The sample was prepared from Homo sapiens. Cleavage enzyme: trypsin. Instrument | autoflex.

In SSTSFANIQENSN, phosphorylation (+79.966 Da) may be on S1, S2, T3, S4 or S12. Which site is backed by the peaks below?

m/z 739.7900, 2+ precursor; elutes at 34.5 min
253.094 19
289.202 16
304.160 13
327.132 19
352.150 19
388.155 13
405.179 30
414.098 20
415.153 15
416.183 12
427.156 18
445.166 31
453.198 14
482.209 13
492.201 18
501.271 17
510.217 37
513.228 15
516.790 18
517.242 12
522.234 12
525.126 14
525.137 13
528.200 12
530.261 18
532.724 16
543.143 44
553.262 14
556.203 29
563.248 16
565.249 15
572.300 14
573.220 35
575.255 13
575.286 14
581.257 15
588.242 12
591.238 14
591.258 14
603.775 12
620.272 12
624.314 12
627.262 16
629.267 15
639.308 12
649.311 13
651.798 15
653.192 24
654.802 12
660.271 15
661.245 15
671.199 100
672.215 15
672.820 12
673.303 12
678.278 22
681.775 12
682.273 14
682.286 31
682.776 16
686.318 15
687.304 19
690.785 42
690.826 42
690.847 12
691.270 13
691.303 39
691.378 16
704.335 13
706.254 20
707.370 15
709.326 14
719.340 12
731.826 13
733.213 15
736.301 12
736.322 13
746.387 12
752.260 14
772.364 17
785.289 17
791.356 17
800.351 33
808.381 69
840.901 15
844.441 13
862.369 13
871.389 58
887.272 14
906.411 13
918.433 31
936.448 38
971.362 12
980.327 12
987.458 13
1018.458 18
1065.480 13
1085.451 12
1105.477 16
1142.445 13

Judged by y4 at 543.143, y5 at 671.199 and b8 at 808.381, the fit is to S12 and not to S4. The signal assigned to y4 at 543.143, y5 at 671.199 and b8 at 808.381 is compatible with S12 and not with T3. The observation of y4 at 543.143, y5 at 671.199 and b8 at 808.381 is consistent with S12 and inconsistent with S2. Modification site S12, peptide SSTSFANIQENS[Phospho]N.

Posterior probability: 99%
Fragment ions: y3 at 414.098, y4-H3PO4 at 445.166, b5-H2O at 492.201, b5 at 510.217, y4-H2O at 525.137, y4 at 543.143, a6 at 553.262, b6-H2O at 563.248, y5-H3PO4 at 573.220, b6 at 581.257, y5-H2O at 653.192, y5 at 671.199, b7-NH3 at 678.278, b8-NH3 at 791.356, y7-H3PO4 at 800.351, b8 at 808.381, y8-H3PO4 at 871.389, b9-H2O at 918.433, b9 at 936.448, y9-H3PO4 at 1018.458, b10 at 1065.480, y10-H3PO4 at 1105.477